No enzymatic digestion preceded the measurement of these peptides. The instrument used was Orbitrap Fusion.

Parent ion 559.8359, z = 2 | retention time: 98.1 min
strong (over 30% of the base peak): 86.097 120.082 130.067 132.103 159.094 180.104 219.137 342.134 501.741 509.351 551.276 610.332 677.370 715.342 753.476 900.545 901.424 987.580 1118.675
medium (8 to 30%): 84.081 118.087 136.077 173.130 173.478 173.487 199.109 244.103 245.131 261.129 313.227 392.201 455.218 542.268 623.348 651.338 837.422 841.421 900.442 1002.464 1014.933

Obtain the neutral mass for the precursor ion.
Multiplying (m/z − 1.00728) by 2 gives a neutral mass of 1117.657 Da.

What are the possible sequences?
KLAPVPFFSL, probability 99%

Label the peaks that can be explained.
84.081: immonium K-NH3 | 86.097: immonium L/I | 120.082: immonium F | 132.103: y1 | 219.137: y2 | 245.131: internal PF | 313.227: b3 | 392.201: internal PFF | 509.351: b5 | 610.332: y5 | 753.476: b7 | 900.545: b8 | 987.580: b9 | 1118.675: parent

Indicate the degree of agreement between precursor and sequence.
The calculated value is m/z 559.8341, and the resulting error is +3.3 ppm.

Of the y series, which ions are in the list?
y1, y2 and y5.